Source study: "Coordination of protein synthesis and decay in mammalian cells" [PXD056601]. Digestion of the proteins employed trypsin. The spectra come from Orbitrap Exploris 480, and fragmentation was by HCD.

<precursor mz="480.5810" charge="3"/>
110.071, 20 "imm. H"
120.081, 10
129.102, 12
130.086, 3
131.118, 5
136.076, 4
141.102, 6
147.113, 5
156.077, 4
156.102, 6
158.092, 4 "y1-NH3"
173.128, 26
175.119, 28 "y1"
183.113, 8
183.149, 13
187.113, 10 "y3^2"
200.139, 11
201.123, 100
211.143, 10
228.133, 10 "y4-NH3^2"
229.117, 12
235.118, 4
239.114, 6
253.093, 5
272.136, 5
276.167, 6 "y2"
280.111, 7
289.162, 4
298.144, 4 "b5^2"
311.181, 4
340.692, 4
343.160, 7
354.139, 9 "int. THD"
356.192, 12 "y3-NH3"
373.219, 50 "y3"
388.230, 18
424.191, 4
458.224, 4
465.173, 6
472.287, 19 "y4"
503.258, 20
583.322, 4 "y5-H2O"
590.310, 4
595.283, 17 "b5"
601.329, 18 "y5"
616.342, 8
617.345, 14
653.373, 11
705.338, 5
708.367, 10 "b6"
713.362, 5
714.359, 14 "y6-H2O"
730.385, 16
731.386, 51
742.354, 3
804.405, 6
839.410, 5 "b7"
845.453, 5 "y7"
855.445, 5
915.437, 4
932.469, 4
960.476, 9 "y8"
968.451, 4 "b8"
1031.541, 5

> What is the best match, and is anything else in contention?
LQTHDIMEVPTR (prob. 99%)
Looks chimeric with: SLPLVQVDEKGEK (3+), giving 147.11 is y1 | 201.12 is b2 | 590.31 is y5 | 705.34 is y6 | 804.41 is y7 | 932.47 is y8 | 1031.54 is y9